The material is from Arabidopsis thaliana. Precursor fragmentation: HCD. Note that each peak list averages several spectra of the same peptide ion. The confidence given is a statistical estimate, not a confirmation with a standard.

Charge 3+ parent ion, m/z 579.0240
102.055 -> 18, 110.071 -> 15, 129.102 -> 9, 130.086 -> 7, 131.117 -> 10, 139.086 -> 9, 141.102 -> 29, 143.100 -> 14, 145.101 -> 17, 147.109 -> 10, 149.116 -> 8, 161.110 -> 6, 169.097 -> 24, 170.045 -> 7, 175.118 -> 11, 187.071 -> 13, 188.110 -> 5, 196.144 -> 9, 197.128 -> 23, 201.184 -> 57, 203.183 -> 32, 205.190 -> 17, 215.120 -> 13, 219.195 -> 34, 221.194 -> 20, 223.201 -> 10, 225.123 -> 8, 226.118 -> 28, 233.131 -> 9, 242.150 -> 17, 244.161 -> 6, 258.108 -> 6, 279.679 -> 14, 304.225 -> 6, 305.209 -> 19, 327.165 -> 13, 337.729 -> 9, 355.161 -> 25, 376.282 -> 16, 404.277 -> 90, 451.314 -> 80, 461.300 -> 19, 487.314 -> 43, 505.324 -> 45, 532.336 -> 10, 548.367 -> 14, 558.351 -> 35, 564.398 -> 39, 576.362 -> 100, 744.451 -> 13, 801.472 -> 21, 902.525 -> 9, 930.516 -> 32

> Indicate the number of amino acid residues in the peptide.
Peptide length = 11 residues.

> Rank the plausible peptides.
(itraq8)-VTAPAGELQLK(itraq8) [0.99]

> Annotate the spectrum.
{"102.055": "E immonium", "141.102": "int. AP-28", "169.097": "int. AP", "187.071": "int. GE", "226.118": "int. PAG", "242.150": "int. LQ", "258.108": "int. AGE", "305.209": "intact tag", "355.161": "int. PAGE", "376.282": "a1", "404.277": "b1", "451.314": "y1", "487.314": "b2-18", "505.324": "b2", "548.367": "a3", "558.351": "b3-18", "564.398": "y2", "576.362": "b3", "744.451": "b5", "801.472": "b6", "902.525": "a7", "930.516": "b7"}

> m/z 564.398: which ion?
m/z 564.398 is due to y2, that is, the last 2 residues (LK), charge 1+.

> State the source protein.
Ferredoxin-dependent glutamate synthase 1, chloroplastic/mitochondrial (GLU1, Q9ZNZ7), residues 1552 to 1562.

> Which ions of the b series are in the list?
b1, b2, b3, b5, b6 and b7.